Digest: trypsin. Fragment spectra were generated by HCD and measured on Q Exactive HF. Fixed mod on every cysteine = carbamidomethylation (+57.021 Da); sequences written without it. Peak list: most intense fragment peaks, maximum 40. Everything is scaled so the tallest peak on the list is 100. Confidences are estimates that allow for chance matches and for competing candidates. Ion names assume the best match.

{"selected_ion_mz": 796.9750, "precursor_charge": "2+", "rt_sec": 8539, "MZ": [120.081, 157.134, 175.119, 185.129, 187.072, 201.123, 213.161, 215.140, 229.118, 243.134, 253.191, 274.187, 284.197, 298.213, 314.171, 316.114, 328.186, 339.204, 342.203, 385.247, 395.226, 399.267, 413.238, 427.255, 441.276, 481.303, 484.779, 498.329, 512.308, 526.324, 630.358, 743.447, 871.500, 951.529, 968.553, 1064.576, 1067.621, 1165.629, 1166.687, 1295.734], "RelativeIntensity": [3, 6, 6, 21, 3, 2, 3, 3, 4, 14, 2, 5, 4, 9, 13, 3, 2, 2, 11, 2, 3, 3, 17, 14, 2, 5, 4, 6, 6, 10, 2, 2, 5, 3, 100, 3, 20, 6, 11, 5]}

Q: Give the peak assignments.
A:
175.119: y1 +R
274.187: y2 +V
630.358: y5 +INE
743.447: y6 +I
871.500: y8 +GA
968.553: y9 +P
484.779: y9(2+)
1067.621: y10 +V
1166.687: y11 +V
1295.734: y12 +E
185.129: b2 +LA
298.213: b3 +L
427.255: b4 +E
526.324: b5 +V
951.529: y9-NH3
157.134: a2
498.329: a5
201.123: int EV-CO
215.140: int LE-CO
229.118: int EV
243.134: int LE
314.171: int ALE
328.186: int EVV
339.204: int PGAI
342.203: int LEV
413.238: int ALEV

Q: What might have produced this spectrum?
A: LALEVVPGAIINEVR
Est. probability: 99%
Competing matches: nothing close

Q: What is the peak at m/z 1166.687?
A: At m/z 1166.687: y11, corresponding to the last 11 residues (VVPGAIINEVR), charge 1+.